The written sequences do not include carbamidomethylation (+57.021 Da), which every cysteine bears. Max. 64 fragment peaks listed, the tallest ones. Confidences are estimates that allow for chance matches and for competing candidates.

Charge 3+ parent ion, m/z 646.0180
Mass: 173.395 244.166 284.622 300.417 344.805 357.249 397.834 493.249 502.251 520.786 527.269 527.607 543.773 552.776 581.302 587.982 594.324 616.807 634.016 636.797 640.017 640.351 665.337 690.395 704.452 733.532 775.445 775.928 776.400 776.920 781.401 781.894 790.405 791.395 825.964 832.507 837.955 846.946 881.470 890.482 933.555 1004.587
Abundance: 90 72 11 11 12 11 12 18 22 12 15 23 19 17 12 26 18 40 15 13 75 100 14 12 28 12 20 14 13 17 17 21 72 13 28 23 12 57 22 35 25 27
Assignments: {"244.166": "y2 +PK", "357.249": "y3 +I", "704.452": "y6 +PIH", "832.507": "y8 +GA", "933.555": "y9 +T", "1004.587": "y10 +A", "775.445": "y15^2", "825.964": "y16^2 +T", "890.482": "y17^2 +Q(deam)", "502.251": "b10^2", "552.776": "b11^2 +T", "616.807": "b13^2 +GA", "665.337": "b14^2 +P", "790.405": "b16^2 +IH", "846.946": "b17^2 +I", "881.470": "y17-H2O^2", "493.249": "b10-H2O^2", "543.773": "b11-H2O^2", "781.401": "b16-H2O^2", "781.894": "b16-NH3^2", "837.955": "b17-H2O^2", "640.017": "prec-H2O^3", "640.351": "prec-NH3^3"}
Candidate: GVQ(deam)THGIHTATGAPIHIPK
Certainty: high
Not ruled out: none
Chemical formula: C86H138N26O25
Share of listed intensity explained: 69%
Backbone bonds with an ion: 10 of 18
Source protein: Signal peptidase I (sipT, A0A0D8FXK4)
Position in protein: 133-151
Organism: Ferrimicrobium acidiphilum
Order taken from the database: G1-V2, H5-T9, G12-A13, I15-H16, P18-K19

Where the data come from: Origin (species): Ferrimicrobium acidiphilum DSM 19497. Sample conditions: run type: fraction series; strain: DSM 19497; material: cells; fraction: basic reverse phase fraction 09. The digestion used trypsin. Spectra from Orbitrap Fusion, fragmentation method HCD.